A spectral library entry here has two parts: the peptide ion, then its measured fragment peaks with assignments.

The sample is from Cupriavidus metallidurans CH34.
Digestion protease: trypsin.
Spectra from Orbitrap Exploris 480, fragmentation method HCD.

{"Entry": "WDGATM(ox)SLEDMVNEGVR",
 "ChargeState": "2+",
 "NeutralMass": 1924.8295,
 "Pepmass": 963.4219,
 "x": [157.096,158.095,159.092,160.375,170.060,175.120,185.091,212.103,230.111,235.075,242.150,244.093,249.091,285.087,290.212,302.114,318.110,324.100,327.129,331.209,342.111,359.134,384.169,385.151,389.220,402.176,413.144,418.222,419.220,430.174,460.253,468.196,557.266,574.297,614.257,630.297,673.372,804.406,806.393,840.454,850.477,914.412,919.425,921.414,935.589,1031.465,1048.469,1054.427,1161.558,1230.584,1231.581,1240.510,1248.587,1311.537,1331.620,1395.631,1425.578,1432.668,1496.647,1497.677,1560.739,1675.721,1676.752,1685.720],
 "abundance": [6.8,10.4,85.5,6.9,20.5,35.3,10.8,8.7,7.8,7.5,33.3,9.1,18.1,18.7,6.1,27.8,11.2,10.4,7.8,43.6,16.9,55.3,7.3,9.7,11.2,8.6,12.4,26.0,8.1,8.9,17.0,8.3,9.4,45.3,13.5,17.5,27.6,56.2,9.1,7.4,7.6,7.8,61.6,6.8,47.1,11.8,89.8,7.4,51.6,20.9,25.2,22.4,100.0,10.3,47.3,15.9,14.8,40.5,10.8,16.4,13.2,8.1,8.4,7.8],
 "annotation": ["int. GV","y1-NH3","immonium W","","","y1","","","","int. M(ox)S","","int. NE","int. TM(ox)","","","b2","","","","y3","","b3","","","","a4","","","","b4","y4","","y5-NH3","y5","b6-CH4SO","","y6","y7","","","","","y8","","","y9-NH3","y9","","y10","y11-H2O","y11-NH3","","y11","","y12-CH4SO","y12","","y13-CH4SO","y13","","y15-CH4SO","","",""]}
P(correct): 99%